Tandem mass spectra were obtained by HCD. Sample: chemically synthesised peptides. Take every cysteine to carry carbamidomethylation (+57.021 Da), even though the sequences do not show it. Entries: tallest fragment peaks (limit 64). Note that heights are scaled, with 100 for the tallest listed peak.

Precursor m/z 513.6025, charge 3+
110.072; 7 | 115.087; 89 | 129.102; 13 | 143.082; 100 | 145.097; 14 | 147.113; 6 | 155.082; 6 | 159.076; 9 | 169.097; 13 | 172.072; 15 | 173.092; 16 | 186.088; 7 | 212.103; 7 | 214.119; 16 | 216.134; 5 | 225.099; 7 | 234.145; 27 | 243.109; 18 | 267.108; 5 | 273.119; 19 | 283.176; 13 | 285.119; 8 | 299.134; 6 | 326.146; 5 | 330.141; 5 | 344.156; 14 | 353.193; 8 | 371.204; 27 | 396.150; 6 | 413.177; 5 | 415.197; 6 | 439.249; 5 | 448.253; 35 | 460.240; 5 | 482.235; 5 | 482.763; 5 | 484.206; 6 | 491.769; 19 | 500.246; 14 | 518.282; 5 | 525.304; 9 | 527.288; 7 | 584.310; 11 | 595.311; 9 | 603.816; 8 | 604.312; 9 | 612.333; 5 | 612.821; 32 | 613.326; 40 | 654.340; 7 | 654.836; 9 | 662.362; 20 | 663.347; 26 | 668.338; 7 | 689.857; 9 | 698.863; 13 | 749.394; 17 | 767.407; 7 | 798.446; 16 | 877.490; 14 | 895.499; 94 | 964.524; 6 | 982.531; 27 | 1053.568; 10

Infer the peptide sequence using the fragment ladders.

The precursor m/z of 513.6025 at charge 3+ translates to a neutral mass of 1537.786 Da.

y-ion series, C-terminus onward, starting at 19.018 (water plus a proton):
y1 147.113: +128.095 = K
y2 234.145: +87.032 = S
y3 371.204: +137.059 = H
y4 500.246: +129.042 = E
y5 613.326: +113.080 = L/I
y7 798.446: +185.120 = a gap that could be G + K
y8 895.499: +97.053 = P
y9 982.531: +87.032 = S
y10 1053.568: +71.037 = A
Remainder from the last y ion to MH+: 485.22 = a gap that this step does not resolve

b ions read from the N-terminal end; the starting point is a proton (1.007):
b2 143.082: +142.075 = a gap consistent with A + A
b3 214.119: +71.037 = A

Joining the ladders at b 214.119 and y 1053.568: 272.11 = a gap that this step does not resolve

Combined: {142.075}A{272.11}ASP{185.120}LEHSK. These steps give only the mass of each gap. L stands for leucine or isoleucine, which have the same mass.

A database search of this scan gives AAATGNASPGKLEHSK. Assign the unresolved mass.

142.075: AA, 142.074 by calculation
272.11: TGN, 272.112 by calculation
185.120: GK, 185.116 by calculation
Its calculated mass is 1537.785 Da, and the precursor gives 1537.786.

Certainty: 99%
Interpreted peaks:
b2	143.08
y8	895.50
a2	115.09
y5	613.33
y8++	448.25
y12++	612.82
y2	234.15
y9	982.53
y3	371.20
y13++	663.35
internal-PGKLEH	662.36
internal-TGN	273.12
y9++	491.77
internal-GNA	243.11
b3	214.12
internal-AT	173.09
y7	798.45
internal-GN	172.07
y8-H2O	877.49
internal-AT-CO	145.10
y4	500.25
internal-ATGN	344.16
y1-H2O	129.10
internal-PGK	283.18
y14++	698.86
y11++	584.31
y10	1053.57
internal-PGKLE	525.30
y14-H2O++	689.86
y13-NH3++	654.84
y12-NH3++	604.31
internal-TG	159.08
y3-H2O	353.19
y12-H2O++	603.82
y10++	527.29
immonium H	110.07
y13-H2O++	654.34
internal-HS	225.10
internal-NA	186.09
y9-H2O	964.52
y1	147.11
internal-PG	155.08
y8-H2O++	439.25
y4-H2O	482.24
y9-H2O++	482.76
internal-EH	267.11
internal-GNAS	330.14
y2-H2O	216.13
y10-H2O++	518.28